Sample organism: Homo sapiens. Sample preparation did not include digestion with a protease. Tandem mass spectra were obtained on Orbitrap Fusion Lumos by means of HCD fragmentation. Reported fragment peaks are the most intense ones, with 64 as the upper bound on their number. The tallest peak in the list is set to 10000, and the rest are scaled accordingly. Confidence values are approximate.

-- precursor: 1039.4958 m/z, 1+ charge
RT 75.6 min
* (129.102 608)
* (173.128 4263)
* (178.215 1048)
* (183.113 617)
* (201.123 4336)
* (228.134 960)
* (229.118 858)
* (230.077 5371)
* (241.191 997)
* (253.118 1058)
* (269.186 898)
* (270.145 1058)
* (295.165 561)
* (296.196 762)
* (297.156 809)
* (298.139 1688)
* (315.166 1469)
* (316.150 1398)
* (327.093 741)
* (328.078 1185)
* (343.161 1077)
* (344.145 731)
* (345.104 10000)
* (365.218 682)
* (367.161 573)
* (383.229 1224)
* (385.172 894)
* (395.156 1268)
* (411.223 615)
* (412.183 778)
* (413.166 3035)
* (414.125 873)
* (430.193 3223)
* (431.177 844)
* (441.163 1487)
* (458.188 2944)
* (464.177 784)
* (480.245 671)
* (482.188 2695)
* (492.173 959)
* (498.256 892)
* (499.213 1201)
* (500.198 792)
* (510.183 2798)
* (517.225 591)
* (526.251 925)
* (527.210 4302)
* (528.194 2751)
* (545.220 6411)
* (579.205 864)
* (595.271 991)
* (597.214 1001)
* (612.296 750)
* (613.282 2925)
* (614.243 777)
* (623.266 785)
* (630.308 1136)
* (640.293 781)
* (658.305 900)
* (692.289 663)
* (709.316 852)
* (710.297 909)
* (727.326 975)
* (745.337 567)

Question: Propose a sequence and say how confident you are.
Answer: SLNDDISLY (confidence 0.99)

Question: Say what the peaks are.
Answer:
m/z 173.13: a2
m/z 201.12: b2
m/z 295.17: y2
m/z 298.14: int(DIS-H2O)
m/z 315.17: b3
m/z 316.15: int(DIS)
m/z 343.16: int(LND)
m/z 344.15: int(DDI)
m/z 345.10: int(NDD)
m/z 412.18: b4-H2O
m/z 413.17: b4-NH3
m/z 430.19: b4
m/z 431.18: int(DDIS)
m/z 458.19: int(LNDD)
m/z 517.23: a5
m/z 527.21: b5-H2O
m/z 528.19: b5-NH3
m/z 545.22: b5
m/z 630.31: a6
m/z 640.29: b6-H2O
m/z 658.31: b6
m/z 727.33: b7-H2O
m/z 745.34: b7

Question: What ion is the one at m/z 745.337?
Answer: The identity of the m/z 745.337 peak is b7: the first 7 residues (SLNDDIS), charge 1+.